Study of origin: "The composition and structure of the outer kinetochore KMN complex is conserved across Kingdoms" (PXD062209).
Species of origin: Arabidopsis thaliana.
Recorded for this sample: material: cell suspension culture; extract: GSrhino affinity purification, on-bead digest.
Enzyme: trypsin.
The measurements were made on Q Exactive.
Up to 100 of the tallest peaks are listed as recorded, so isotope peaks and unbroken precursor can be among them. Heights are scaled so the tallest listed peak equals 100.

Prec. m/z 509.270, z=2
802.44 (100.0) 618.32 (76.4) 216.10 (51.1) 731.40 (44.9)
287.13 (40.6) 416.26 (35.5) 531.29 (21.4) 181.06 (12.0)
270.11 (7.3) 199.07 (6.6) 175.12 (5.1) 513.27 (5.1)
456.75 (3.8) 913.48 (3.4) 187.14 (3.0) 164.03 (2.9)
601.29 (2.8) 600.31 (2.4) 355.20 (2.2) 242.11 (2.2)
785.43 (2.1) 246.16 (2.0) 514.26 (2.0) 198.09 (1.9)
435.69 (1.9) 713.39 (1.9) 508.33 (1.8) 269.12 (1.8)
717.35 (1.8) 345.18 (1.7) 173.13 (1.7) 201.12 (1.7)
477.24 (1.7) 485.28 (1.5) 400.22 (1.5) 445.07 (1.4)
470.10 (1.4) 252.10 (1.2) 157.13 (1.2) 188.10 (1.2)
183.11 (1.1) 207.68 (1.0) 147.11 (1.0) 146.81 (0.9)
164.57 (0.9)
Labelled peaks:
y_1	175.12
internal LS-H2O	183.11
a_2	188.10
b_2-H2O	198.09
b_2-NH3	199.07
internal LS	201.12
b_2	216.10
y_2	246.16
b_3-H2O	269.12
b_3-NH3	270.11
b_3	287.13
y_4	416.26
y_9-H2O^2	456.75
y_5-NH3	514.26
y_5	531.29
y_6-H2O	600.31
y_6-NH3	601.29
y_6	618.32
y_7	731.40
y_8	802.44
y_9-NH3	913.48
Interpretation: SQALSN[Deamidated]GIAR
Reliability: confident
Molecular formula: C41H72N14O16
Calculated monoisotopic mass: 1016.5251 Da
Share of listed intensity explained: 88%
Backbone bonds with an ion: 7 of 9
Organism: Arabidopsis thaliana
Stretches of unproven order: S1-Q2, G7-I8